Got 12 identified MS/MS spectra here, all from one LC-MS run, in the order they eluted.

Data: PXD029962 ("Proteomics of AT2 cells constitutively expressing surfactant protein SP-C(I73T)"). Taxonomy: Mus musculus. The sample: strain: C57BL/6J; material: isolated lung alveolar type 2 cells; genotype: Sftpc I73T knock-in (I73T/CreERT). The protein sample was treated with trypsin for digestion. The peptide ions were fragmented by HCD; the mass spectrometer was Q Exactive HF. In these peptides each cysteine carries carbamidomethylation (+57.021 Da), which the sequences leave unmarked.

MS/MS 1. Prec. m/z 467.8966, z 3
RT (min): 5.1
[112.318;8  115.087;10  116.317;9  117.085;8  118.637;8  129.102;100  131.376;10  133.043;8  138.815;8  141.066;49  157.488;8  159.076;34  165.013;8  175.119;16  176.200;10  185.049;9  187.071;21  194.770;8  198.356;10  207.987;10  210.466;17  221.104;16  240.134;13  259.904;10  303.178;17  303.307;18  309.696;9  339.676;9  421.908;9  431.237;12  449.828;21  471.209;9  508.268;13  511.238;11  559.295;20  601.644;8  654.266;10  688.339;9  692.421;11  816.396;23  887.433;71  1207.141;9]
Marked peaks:
a2 159.076
y1 175.119
b2 187.071
y2 303.178
y3 431.237
y8 2+ 508.268
y4 559.295
y5 688.339
y6 816.396
y7 887.433
Leading candidate: ADAEKAQEQQQR, 99%
Chemical formula: C55H92N20O23
Neutral mass: 1400.668 Da
Order not shown by the fragments: A1-D2, A3-E4

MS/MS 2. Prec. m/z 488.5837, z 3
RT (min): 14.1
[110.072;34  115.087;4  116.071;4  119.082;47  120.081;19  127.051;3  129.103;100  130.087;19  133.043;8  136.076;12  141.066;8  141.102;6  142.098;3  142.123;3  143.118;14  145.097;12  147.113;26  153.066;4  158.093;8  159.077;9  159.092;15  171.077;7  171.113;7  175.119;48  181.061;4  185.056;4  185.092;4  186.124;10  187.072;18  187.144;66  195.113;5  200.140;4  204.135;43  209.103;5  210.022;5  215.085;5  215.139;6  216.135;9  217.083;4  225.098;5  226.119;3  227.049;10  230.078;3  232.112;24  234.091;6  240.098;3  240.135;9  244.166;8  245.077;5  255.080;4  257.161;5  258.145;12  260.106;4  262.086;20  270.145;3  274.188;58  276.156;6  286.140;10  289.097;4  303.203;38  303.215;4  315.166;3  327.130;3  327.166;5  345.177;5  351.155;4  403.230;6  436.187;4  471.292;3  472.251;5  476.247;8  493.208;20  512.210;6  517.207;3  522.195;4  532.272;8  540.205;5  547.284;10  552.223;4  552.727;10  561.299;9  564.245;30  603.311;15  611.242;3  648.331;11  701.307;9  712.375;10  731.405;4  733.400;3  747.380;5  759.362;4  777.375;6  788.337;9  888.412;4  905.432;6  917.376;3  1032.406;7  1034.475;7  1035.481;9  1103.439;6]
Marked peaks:
y1-NH3 158.093
y1 175.119
a2 187.144
y3 2+ 195.113
b2 215.139
y2-NH3 257.161
y2 274.188
int. SKE-H2O 327.166
int. SKE 345.177
y4 476.247
y5 547.284
y6 648.331
y7-H2O 759.362
y7 777.375
y8-NH3 888.412
y8 905.432
y9 1034.475
y9 isotope 1035.481
Leading candidate: TLSKEQETASDVR, 99%
Chemical formula: C59H102N18O25
Organism: Mus musculus
Neutral mass: 1462.729 Da
Order not shown by the fragments: T1-L2, S3-K4
Likely also present: TCVADESHAGCEK, 3+, precursor 488.54. Ions: y1 147.113, b2 262.086, y2 276.156, y3 436.187, y4 493.208, y5 564.245, y6 701.307, y7 788.337, y8 917.376, y9 1032.406, y10 1103.439

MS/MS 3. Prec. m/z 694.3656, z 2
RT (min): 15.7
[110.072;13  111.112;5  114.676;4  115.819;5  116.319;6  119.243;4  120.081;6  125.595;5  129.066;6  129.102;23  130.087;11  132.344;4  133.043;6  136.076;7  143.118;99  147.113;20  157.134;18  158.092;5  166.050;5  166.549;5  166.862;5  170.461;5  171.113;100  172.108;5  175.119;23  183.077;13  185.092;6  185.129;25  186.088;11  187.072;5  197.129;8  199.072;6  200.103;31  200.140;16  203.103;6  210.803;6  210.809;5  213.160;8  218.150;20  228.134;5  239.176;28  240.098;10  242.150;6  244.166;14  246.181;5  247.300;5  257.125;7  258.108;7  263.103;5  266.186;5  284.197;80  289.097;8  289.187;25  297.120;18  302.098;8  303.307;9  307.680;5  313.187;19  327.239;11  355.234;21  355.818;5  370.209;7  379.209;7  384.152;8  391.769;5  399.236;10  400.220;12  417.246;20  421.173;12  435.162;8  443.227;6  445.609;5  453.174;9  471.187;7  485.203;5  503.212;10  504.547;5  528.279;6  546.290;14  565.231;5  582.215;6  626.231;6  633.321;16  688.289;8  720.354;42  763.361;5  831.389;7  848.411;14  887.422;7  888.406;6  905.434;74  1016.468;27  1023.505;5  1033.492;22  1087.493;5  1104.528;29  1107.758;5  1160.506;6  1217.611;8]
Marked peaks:
y1-H2O 129.102
y1-NH3 130.087
a2 143.118
y1 147.113
int. LA-CO 157.134
int. QG-CO 158.092
b2 171.113
int. AQ-CO 172.108
int. LA 185.129
int. QG 186.088
int. AQ 200.103
y2-H2O 200.140
int. VL 213.160
y2 218.150
int. EQ-H2O 240.098
int. AQG 257.125
int. EQ 258.108
b3-H2O 266.186
b3 284.197
y3 289.187
int. LAQ 313.187
a4 327.239
b4 355.234
int. LAQG 370.209
y4-H2O 399.236
y4-NH3 400.220
y4 417.246
y5-H2O 528.279
y5 546.290
y6 633.321
y7 720.354
y8-NH3 831.389
y8 848.411
y9-H2O 887.422
y9-NH3 888.406
y9 905.434
y10-NH3 1016.468
y10 1033.492
y11-NH3 1087.493
y11 1104.528
y12 1217.611
Leading candidate: AVLAQGQSSEQAAK, 99%
Chemical formula: C57H98N18O22
Organism: Mus musculus
Neutral mass: 1386.717 Da
Order not shown by the fragments: A1-V2

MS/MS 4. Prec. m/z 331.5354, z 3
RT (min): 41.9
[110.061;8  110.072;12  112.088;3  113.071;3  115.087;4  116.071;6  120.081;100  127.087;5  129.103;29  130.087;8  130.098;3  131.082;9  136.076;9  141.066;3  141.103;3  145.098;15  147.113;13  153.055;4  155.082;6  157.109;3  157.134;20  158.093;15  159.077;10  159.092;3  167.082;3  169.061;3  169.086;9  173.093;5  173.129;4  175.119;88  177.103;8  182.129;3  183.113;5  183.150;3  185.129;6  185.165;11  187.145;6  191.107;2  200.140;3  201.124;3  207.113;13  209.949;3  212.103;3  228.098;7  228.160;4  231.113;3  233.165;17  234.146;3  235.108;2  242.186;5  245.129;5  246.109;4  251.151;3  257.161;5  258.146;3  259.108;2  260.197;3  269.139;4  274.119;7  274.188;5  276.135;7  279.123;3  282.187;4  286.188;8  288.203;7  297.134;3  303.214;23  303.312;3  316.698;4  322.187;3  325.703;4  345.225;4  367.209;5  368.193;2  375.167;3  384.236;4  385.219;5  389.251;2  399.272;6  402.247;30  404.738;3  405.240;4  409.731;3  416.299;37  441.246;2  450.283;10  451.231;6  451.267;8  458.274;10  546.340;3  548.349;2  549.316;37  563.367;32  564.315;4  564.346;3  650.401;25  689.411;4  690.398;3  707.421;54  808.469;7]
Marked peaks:
imm. R-NH3 112.088
imm. F 120.081
int. TG-CO 131.082
int. TG-H2O 141.066
int. AT-CO 145.098
int. AT-H2O 155.082
y1-H2O 157.109
a2 157.134
y1-NH3 158.093
int. TG 159.077
int. AT 173.093
y1 175.119
b2 185.129
y3-NH3 2+ 200.140
int. SF-CO 207.113
int. TGS-H2O 228.098
int. SF 235.108
int. LK 242.186
int. TGS 246.109
y4 2+ 282.187
y2-NH3 286.188
y2 303.214
y5-H2O 2+ 316.698
y5 2+ 325.703
y3-NH3 399.272
y7 2+ 404.738
y3 416.299
y4-NH3 546.340
y4 563.367
y5 650.401
y6-H2O 689.411
y6-NH3 690.398
y6 707.421
y7 808.469
Leading candidate: IATGSFLKR, 99%
Chemical formula: C45H77N13O12
Organism: Mus musculus
Neutral mass: 991.584 Da
Order not shown by the fragments: I1-A2

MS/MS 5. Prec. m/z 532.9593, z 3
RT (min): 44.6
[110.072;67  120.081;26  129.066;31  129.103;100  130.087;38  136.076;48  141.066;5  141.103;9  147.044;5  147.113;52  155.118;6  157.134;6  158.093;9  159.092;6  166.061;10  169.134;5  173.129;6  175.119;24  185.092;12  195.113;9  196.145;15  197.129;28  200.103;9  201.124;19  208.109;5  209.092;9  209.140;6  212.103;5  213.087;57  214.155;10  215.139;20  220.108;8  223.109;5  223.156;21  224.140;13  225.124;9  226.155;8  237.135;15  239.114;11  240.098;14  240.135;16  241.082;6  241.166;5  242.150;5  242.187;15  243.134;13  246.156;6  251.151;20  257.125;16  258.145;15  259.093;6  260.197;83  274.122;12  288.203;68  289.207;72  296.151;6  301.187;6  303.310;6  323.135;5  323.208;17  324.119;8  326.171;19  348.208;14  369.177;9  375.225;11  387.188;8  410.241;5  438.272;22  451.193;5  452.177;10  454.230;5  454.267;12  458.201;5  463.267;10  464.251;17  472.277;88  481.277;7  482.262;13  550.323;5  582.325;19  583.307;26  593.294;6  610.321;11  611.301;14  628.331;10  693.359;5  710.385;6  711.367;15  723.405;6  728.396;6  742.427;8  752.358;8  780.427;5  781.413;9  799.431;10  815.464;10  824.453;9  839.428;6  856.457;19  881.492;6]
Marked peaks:
y1-H2O 129.103
y1-NH3 130.087
y1 147.113
a2 214.155
b2-H2O 224.140
b2-NH3 225.124
b2 242.150
y2-H2O 242.187
int. GAQ 257.125
y2 260.197
int. PDL 326.171
int. KEE-H2O 369.177
y3 375.225
int. KEE 387.188
int. QPDL 454.230
y4-H2O 454.267
y4 472.277
b4-H2O 481.277
b4-NH3 482.262
y5-H2O 582.325
y5-NH3 583.307
b5-H2O 610.321
b5-NH3 611.301
b5 628.331
y6-H2O 710.385
y6-NH3 711.367
b6-H2O 723.405
y6 728.396
b7-H2O 780.427
b7-NH3 781.413
y7 799.431
y8-NH3 839.428
y8 856.457
Leading candidate: QLKEELGAQQPDLK, 99%
Chemical formula: C69H117N19O24
Organism: Mus musculus
Neutral mass: 1595.856 Da
Order not shown by the fragments: Q1-L2, K3-E5

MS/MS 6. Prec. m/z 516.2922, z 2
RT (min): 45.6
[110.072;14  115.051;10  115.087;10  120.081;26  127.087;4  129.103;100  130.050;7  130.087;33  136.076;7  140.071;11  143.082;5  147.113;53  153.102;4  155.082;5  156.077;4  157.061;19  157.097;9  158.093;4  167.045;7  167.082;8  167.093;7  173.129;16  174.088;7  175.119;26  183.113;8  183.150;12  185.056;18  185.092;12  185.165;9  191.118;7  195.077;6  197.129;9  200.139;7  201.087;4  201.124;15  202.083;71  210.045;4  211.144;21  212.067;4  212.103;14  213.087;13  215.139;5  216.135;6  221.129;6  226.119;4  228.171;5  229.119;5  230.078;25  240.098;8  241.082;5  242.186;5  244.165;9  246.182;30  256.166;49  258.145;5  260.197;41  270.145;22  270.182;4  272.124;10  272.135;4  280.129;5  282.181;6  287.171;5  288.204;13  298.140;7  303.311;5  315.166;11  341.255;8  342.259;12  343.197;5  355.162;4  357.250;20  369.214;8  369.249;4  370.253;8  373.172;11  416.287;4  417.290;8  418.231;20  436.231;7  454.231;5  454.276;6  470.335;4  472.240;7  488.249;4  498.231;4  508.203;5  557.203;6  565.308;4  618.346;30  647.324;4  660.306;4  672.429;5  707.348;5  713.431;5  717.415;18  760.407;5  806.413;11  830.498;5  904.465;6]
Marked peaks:
y1-H2O 129.103
y1-NH3 130.087
y1 147.113
a2 174.088
b2-NH3 185.056
b2 202.083
y2-H2O 228.171
y2 246.182
int. TVG 258.145
int. VGD 272.124
a3 287.171
b3-NH3 298.140
b3 315.166
y3-H2O 343.197
int. TVGD 373.172
y4 418.231
y6 618.346
y7 717.415
y8 830.498
Leading candidate: SNIVTVGDVK, 99%
Chemical formula: C44H78N12O16
Organism: Mus musculus
Neutral mass: 1030.570 Da
Order not shown by the fragments: S1-N2, T5-V6, G7-D8

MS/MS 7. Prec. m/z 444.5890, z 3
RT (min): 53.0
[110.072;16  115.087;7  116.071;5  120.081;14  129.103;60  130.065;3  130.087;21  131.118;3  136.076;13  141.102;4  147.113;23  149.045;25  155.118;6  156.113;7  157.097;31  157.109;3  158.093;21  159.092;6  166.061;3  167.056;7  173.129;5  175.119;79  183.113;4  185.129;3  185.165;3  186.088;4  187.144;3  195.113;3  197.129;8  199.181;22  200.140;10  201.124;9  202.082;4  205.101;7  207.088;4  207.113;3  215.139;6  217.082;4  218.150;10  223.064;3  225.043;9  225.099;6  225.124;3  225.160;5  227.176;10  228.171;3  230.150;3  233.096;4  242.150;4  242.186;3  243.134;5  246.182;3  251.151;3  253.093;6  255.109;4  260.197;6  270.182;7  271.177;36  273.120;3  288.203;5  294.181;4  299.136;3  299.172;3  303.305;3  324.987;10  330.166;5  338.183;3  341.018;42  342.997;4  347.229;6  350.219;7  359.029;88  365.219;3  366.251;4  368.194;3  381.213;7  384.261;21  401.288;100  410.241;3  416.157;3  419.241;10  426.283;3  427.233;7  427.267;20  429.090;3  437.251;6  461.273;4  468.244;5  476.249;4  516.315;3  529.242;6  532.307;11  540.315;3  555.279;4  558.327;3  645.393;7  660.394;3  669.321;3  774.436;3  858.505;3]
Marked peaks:
y1-H2O 129.103
y1-NH3 130.087
y1 147.113
b2 230.150
y2-H2O 242.186
y2 260.197
y3 347.229
b4-H2O 427.233
y4 461.273
y5 532.307
b5-H2O 540.315
b5 558.327
y6 645.393
y7 774.436
Leading candidate: KTQSLELANSLK, 90%
Chemical formula: C57H102N16O20
Organism: Mus musculus
Neutral mass: 1330.745 Da
Order not shown by the fragments: K1-T2, Q3-L5

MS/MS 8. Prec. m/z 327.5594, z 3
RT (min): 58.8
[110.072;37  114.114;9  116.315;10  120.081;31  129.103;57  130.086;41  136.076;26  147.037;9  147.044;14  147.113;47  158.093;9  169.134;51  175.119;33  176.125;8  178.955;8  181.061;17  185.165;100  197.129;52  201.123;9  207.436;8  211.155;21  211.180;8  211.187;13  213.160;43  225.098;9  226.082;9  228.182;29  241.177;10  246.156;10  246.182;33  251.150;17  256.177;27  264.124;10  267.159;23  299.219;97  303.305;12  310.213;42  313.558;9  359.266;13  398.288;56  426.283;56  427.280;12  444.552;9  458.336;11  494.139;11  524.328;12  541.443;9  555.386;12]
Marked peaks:
b2-NH3 2+ 120.081
y1-H2O 129.103
y1-NH3 130.086
y1 147.113
a2 228.182
y2 246.182
b2 256.177
a3 299.219
int. PVL 310.213
y3 359.266
a4 398.288
b4 426.283
y4 458.336
y5 555.386
Leading candidate: RVAVPVLVK, 99%
Chemical formula: C46H85N13O10
Neutral mass: 979.656 Da
Order not shown by the fragments: R1-V2, A3-V4

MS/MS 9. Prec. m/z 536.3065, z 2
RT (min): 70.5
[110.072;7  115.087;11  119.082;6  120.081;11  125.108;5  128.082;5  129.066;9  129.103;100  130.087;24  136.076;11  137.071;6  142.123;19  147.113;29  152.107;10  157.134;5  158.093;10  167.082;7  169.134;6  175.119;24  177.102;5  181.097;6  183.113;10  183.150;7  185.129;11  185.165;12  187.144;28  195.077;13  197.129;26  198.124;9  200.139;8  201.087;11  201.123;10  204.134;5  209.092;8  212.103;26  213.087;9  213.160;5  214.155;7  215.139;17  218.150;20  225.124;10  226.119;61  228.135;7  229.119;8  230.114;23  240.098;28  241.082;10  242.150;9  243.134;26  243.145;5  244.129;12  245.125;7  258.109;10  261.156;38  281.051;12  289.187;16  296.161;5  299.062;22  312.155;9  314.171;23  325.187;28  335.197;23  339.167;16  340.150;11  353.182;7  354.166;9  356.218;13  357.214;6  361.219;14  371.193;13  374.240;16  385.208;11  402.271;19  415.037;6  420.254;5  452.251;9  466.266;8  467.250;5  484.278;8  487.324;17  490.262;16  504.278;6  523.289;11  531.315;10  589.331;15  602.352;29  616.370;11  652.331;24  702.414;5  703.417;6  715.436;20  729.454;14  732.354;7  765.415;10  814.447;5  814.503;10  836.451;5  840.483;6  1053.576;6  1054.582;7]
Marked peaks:
y1-H2O 129.103
y1-NH3 130.087
y1 147.113
y2-H2O 200.139
y2-NH3 201.123
y2 218.150
a2 230.114
b2-H2O 240.098
b2-NH3 241.082
b2 258.109
y3 289.187
int. LAE-H2O 296.161
int. LAE 314.171
b3-H2O 339.167
b3-NH3 340.150
int. AELA 385.208
y4 402.271
b4-H2O 452.251
b5-H2O 523.289
y5 531.315
y6 602.352
b6-H2O 652.331
y7 715.436
b7-H2O 765.415
y8 814.503
b8-H2O 836.451
Leading candidate: QEVLAELAAK, 99%
Chemical formula: C47H82N12O16
Organism: Mus musculus
Neutral mass: 1070.598 Da
Order not shown by the fragments: Q1-E2

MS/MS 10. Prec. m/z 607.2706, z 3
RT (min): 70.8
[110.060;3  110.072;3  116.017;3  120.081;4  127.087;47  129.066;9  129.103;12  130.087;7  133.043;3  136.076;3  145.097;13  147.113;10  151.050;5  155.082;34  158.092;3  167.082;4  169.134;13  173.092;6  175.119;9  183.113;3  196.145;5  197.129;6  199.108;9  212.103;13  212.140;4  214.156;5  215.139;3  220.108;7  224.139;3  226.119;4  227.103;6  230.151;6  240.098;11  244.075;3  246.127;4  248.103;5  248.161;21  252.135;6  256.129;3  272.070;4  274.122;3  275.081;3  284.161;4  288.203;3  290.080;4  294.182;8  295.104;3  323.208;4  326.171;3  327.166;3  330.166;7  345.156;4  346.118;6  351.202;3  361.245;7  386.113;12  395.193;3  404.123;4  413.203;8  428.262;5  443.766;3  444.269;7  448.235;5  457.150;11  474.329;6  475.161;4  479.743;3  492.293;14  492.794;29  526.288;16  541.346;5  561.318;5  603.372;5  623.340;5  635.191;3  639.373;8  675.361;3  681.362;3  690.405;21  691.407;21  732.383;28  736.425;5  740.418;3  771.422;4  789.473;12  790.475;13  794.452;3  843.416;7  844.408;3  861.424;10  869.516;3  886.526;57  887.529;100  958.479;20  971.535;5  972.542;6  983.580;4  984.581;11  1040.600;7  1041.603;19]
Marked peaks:
imm. C(cam) 133.043
y1-NH3 158.092
y1 175.119
b2-H2O 272.070
y2 288.203
b2 290.080
b3-H2O 386.113
b3 404.123
y3 448.235
b4-H2O 457.150
b4 475.161
y8 2+ 479.743
y4 561.318
b5 635.191
y5 675.361
y6 732.383
y7-H2O 843.416
y7 861.424
y8 958.479
Leading candidate: ECNACLNPEGNLCIR, 99%
Chemical formula: C71H118N24O26S3
Neutral mass: 1818.790 Da
Order not shown by the fragments: E1-C2, L6-N7

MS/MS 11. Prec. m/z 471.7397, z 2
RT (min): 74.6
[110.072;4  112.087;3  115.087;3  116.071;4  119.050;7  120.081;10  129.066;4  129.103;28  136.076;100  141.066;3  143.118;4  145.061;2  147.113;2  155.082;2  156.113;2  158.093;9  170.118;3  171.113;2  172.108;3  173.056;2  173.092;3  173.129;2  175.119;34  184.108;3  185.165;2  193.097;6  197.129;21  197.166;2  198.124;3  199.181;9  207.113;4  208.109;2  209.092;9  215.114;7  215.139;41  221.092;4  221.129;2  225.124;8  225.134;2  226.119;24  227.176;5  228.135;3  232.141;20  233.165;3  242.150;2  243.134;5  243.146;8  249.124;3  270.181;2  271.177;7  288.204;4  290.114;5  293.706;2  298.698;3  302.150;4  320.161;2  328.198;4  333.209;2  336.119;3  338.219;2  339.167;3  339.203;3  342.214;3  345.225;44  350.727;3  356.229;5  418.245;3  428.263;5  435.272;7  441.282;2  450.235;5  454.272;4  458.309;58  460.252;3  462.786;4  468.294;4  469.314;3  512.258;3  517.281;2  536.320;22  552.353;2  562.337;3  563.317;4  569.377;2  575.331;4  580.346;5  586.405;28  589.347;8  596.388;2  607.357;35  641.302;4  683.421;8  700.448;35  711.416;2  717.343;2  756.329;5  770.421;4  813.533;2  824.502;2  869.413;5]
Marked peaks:
imm. R-NH3 112.087
imm. F 120.081
imm. Y 136.076
a2 145.061
y1-NH3 158.093
b2 173.056
y1 175.119
y2-NH3 271.177
y2 288.204
b3 336.119
y3-NH3 418.245
y3 435.272
y4 536.320
y5-H2O 589.347
y5 607.357
y6 770.421
Leading candidate: DGYATFLR, 99%
Chemical formula: C43H63N11O13
Organism: Mus musculus
Neutral mass: 941.465 Da
Order not shown by the fragments: D1-G2
Likely also present: YGVIILDEAHER, 3+, precursor 472.25. Ions: b2 221.092, b3 320.161, y4 512.258, y5 641.302, y6 756.329, y7 869.413

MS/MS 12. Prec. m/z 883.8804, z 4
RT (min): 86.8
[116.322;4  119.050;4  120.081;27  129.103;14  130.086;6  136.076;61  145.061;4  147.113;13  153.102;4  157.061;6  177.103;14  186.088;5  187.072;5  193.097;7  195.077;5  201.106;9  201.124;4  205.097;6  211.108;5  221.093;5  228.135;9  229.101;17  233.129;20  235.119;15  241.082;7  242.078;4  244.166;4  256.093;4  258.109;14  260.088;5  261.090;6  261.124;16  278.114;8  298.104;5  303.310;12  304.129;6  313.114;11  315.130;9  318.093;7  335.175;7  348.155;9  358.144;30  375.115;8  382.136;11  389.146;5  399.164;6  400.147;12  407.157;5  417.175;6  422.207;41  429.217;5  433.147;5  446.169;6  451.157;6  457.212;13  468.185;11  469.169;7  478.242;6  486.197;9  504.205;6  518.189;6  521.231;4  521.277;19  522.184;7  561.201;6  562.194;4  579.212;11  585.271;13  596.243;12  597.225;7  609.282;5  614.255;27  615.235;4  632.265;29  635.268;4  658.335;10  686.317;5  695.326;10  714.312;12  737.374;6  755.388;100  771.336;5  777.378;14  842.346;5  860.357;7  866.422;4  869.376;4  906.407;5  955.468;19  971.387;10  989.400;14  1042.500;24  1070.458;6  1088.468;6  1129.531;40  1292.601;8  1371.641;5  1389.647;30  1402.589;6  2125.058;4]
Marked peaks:
imm. F 120.081
y1-H2O 129.103
y1-NH3 130.086
imm. Y 136.076
int. GS 145.061
y1 147.113
int. GF-CO 177.103
b2 186.088
int. EG 187.072
int. GY-CO 193.097
int. PM-CO 201.106
int. GF 205.097
int. GY 221.093
int. VQ 228.135
int. PM 229.101
int. PH 235.119
int. GSD-H2O 242.078
b3-NH3 256.093
int. QE 258.109
int. GSD 260.088
int. ME 261.090
y2-NH3 261.124
int. GYG 278.114
b4-NH3 313.114
int. QEG 315.130
int. SDD 318.093
y3 335.175
int. PYS 348.155
int. PME 358.144
int. GSDD 375.115
b5-H2O 399.164
b5-NH3 400.147
int. EGYG 407.157
b5 417.175
y4 422.207
int. PMEV 457.212
y9 2+ 478.242
b6-H2O 486.197
b6 504.205
y5 521.277
int. PMEVQ 585.271
int. PHVSGM 609.282
b7-H2O 614.255
b7-NH3 615.235
b7 632.265
int. PYSSAE 635.268
y6 658.335
y13-H2O 2+ 686.317
y13 2+ 695.326
int. PMEVQE 714.312
y7-H2O 737.374
y7 755.388
b9-H2O 842.346
b9 860.357
y8-H2O 866.422
y9 955.468
b10-H2O 971.387
b10 989.400
y10 1042.500
b11-H2O 1070.458
b11 1088.468
y11 1129.531
y12 1292.601
y13-H2O 1371.641
y13 1389.647
b14 1402.589
Leading candidate: QGSGSSQPMEVQEGYGFGSDDPYSSAEPHVSGMK, 99%
Chemical formula: C148H218N40O57S2
Organism: Mus musculus
Neutral mass: 3531.492 Da
Order not shown by the fragments: Q1-G2, S3-S5, P8-M9, Q12-G14, Y15-D21, A26-E27, G32-M33